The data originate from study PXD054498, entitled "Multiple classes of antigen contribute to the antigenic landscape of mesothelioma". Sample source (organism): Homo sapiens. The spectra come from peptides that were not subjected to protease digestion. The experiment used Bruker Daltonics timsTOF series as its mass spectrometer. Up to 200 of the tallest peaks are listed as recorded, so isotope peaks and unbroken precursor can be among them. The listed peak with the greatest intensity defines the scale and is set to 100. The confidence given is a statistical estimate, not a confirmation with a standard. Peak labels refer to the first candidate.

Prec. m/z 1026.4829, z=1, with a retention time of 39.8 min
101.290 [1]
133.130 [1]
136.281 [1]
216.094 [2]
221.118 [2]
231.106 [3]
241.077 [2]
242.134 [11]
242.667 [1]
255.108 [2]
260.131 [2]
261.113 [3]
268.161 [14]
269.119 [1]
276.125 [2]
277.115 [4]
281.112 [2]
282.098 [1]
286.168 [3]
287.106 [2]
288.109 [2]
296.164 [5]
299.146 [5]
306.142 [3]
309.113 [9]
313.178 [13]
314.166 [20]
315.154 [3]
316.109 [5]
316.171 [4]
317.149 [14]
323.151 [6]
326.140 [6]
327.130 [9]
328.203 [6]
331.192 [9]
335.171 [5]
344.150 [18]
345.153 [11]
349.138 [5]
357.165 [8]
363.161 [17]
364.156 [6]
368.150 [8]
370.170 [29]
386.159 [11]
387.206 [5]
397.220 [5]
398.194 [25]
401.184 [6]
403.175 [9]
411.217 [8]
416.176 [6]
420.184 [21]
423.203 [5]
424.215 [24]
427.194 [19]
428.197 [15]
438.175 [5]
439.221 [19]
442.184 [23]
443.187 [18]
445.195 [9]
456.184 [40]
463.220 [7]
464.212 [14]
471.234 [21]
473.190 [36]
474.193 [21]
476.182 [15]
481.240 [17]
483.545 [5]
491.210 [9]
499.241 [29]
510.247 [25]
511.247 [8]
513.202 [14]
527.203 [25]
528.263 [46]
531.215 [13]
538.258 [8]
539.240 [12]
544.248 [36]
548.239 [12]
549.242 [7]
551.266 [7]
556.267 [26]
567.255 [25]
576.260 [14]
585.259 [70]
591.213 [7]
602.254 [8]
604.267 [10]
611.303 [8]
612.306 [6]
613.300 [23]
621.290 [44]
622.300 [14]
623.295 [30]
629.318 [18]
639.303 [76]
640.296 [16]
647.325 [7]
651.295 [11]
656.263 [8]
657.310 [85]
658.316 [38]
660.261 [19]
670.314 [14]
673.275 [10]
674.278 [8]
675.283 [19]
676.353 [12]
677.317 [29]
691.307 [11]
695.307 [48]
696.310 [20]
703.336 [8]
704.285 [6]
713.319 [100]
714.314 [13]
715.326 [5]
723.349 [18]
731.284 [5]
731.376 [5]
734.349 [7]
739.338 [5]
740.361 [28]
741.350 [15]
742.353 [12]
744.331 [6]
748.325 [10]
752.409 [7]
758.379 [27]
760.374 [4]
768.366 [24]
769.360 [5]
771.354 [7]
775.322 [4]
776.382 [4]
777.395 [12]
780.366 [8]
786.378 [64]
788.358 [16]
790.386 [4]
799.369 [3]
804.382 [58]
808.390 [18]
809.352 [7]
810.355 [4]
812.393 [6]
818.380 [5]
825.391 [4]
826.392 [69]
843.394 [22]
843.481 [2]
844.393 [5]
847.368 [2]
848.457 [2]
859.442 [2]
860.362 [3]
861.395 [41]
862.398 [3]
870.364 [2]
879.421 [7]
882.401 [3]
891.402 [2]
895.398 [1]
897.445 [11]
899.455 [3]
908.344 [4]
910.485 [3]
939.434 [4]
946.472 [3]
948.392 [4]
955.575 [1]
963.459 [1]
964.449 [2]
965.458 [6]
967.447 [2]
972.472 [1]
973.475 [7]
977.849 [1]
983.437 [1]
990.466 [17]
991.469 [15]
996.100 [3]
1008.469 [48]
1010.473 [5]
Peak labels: 370.170 -> y3, 585.259 -> y6, 713.319 -> y7, 826.392 -> y8, 897.445 -> y9, 314.166 -> b3, 499.241 -> b5, 556.267 -> b6, 657.310 -> b7, 804.382 -> b8, 861.395 -> b9, 567.255 -> y6-H2O, 695.307 -> y7-H2O, 808.390 -> y8-H2O, 809.352 -> y8-NH3, 879.421 -> y9-H2O, 481.240 -> b5-H2O, 538.258 -> b6-H2O, 539.240 -> b6-NH3, 639.303 -> b7-H2O, 640.296 -> b7-NH3, 786.378 -> b8-H2O, 843.394 -> b9-H2O, 286.168 -> a3, 528.263 -> a6, 629.318 -> a7, 776.382 -> a8, 1008.469 -> p-H2O, 216.094 -> int GGT, 306.142 -> int GTF, 313.178 -> int AIQ, 344.150 -> int QGGT, 363.161 -> int GGTF, 658.316 -> b7 13C, 696.310 -> y7-H2O 13C, 714.314 -> y7 13C, 715.326 -> y7 13C2, 810.355 -> y8-NH3 13C, 844.393 -> b9-H2O 13C, 862.398 -> b9 13C
First choice: EAIQGGTFGF, 99%
PTMs: none | Formula: C47H67N11O15 | Calculated mass: 1025.4818 Da | Protein match: Importin subunit alpha-3 (KPNA4, O00629) | Location: 499-508 | Organism: Homo sapiens | Measured neutral mass: 1025.476 Da